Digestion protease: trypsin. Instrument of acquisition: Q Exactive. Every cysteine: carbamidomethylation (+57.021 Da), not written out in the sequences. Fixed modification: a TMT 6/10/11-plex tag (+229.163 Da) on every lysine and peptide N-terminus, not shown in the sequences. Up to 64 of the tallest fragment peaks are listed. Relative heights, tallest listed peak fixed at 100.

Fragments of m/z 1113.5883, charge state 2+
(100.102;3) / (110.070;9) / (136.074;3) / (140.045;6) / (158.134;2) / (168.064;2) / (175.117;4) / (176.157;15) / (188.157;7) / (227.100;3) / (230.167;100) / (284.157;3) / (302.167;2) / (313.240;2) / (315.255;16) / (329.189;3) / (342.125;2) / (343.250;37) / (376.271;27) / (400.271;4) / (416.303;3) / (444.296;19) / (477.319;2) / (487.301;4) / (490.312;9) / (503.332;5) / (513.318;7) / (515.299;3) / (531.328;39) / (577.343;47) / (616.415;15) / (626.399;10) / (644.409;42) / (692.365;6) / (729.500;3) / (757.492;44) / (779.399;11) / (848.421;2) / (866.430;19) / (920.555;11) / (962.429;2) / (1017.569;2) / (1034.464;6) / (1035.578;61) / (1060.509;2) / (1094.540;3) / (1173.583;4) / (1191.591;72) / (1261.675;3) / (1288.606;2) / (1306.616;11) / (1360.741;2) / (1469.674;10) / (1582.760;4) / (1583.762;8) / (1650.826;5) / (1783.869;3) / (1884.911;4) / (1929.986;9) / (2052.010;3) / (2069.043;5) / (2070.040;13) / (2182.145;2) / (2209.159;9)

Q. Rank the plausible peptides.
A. LTSLLYDPEVSSDSNK (0.99)

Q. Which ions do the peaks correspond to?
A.
tag ion 230.167
y(9) 1191.591
b(7) 1035.578
y(3) 577.343
b(5) 757.492
b(4) 644.409
b(3) 531.328
b(1) 343.250
y(1) 376.271
b(2) 444.296
y(6) 866.430
a(1) 315.255
a(4) 616.415
b(6) 920.555
y(5) 779.399
y(10) 1306.616
b(4)-18 626.399
y(11) 1469.674
y(2) 490.312
b(3)-18 513.318
y(4) 692.365
a(3) 503.332
y(9)-18 1173.583
y(12) 1582.760
a(5) 729.500
int(PE) 227.100
imm. Y 136.074
a(2) 416.303
int(TSL-18) 284.157
y(8) 1094.540
b(9) 1261.675
int(DPE) 342.125
int(TSL) 302.167
y(10)-18 1288.606
b(7)-18 1017.569
y(13)^2+ 848.421
b(10) 1360.741

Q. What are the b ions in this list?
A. b1, b2, b3, b4, b5, b6, b7, b9 and b10.

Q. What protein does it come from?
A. Aminopeptidase (NEMVEDRAFT_v1g102784, A7S394), residues 283 to 298 (shared; other genes: 1).

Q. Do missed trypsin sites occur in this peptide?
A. None.